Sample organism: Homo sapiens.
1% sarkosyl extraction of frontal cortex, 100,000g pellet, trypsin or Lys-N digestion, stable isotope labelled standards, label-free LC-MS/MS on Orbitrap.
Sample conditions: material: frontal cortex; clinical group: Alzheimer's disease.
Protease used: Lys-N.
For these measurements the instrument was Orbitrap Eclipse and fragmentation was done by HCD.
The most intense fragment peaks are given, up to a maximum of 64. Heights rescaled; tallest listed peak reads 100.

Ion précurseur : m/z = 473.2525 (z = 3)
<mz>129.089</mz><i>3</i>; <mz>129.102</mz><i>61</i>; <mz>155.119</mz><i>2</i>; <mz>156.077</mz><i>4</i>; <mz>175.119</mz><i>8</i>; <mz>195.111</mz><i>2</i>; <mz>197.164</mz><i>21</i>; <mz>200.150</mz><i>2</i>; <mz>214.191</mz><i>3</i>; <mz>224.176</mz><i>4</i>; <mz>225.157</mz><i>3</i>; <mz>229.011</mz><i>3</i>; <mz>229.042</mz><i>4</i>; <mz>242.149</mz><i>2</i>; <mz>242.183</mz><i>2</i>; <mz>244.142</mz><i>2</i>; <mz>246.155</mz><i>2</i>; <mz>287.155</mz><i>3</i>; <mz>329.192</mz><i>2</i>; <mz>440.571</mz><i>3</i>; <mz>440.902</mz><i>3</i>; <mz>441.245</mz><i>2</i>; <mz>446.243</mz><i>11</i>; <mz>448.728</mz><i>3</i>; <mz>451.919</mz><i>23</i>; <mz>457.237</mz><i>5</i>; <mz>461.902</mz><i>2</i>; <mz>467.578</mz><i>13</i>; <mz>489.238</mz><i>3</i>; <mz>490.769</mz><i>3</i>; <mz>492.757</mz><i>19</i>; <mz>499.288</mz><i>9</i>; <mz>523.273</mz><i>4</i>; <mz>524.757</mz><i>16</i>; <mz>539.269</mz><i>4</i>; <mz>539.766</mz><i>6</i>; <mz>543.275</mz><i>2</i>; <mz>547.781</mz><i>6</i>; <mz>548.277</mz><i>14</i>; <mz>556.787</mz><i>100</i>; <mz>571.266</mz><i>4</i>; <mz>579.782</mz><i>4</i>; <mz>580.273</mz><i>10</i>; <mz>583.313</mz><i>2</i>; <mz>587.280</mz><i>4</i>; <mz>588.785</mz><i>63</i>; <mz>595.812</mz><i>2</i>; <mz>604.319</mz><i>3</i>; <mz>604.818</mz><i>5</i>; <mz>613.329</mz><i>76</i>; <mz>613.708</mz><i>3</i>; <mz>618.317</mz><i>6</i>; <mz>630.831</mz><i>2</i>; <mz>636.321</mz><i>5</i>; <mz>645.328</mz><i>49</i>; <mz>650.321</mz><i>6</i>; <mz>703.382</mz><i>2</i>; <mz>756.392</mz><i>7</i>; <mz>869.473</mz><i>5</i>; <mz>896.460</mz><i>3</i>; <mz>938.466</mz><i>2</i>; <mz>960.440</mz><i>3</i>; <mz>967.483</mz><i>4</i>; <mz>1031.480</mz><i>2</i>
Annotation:
* 175.119 = y1 +R
* 246.155 = y2 +A
* 489.238 = y8^2
* 524.757 = y9^2 +A
* 588.785 = y10^2 +Q
* 645.328 = y11^2 +I
* 242.183 = b2 +KI
* 523.273 = y5-CH4SO
* 960.440 = y8-NH3
* 457.237 = y8-CH4SO^2
* 1031.480 = y9-NH3
* 492.757 = y9-CH4SO^2
* 556.787 = y10-CH4SO^2
* 579.782 = y10-H2O^2
* 580.273 = y10-NH3^2
* 613.329 = y11-CH4SO^2
* 636.321 = y11-H2O^2
* 224.176 = b2-H2O
* 225.157 = b2-NH3
* 329.192 = b6-H2O^2
* 214.191 = a2
* 451.919 = precursor-CH4SO^3
* 467.578 = precursor-NH3^3
Best hit: KIQASFRGHM(ox)AR - 99%
Molecular formula: C60H100N22O16S
Calculated monoisotopic mass: 1416.7408 Da
Precursor mass error: -3.6 ppm
Intensity explained: 64%
Cleavages seen: 6 of 11
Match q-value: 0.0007
Protein match: Neurogranin (NRGN, Q92686)
Observed mass: 1416.736 Da